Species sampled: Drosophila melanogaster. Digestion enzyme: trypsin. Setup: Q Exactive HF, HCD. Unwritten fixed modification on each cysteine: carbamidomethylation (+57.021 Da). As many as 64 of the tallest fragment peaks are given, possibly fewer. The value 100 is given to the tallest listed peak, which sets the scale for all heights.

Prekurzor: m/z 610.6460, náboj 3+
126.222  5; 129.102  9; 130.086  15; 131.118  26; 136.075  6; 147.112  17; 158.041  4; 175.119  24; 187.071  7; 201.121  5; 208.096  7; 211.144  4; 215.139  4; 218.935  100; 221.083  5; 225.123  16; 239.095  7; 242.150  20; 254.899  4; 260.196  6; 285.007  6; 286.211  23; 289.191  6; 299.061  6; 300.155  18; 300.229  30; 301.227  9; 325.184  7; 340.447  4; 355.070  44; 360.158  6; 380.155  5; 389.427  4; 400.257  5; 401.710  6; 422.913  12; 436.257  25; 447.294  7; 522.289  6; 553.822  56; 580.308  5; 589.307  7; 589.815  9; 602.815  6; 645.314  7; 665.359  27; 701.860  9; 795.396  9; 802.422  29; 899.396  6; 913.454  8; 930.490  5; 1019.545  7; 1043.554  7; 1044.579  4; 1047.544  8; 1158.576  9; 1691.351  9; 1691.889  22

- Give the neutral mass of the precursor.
  1828.916 Da, from (m/z − 1.00728) × 3.

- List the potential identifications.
  LQGELMDLQHGSNFLK
Estimated probability: 0.99

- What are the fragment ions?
  147.112 (y1); 260.196 (y2); 665.359 (y6); 802.422 (y7); 401.710 (y7^2); 930.490 (y8); 1043.554 (y9); 522.289 (y9^2); 1158.576 (y10); 645.314 (y11^2); 701.860 (y12^2); 242.150 (b2); 129.102 (y1-18); 130.086 (y1-17); 913.454 (y8-17); 225.123 (b2-17); 300.155 (int(GEL)); 360.158 (int(LMD))

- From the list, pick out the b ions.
  b2.

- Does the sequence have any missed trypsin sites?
  None.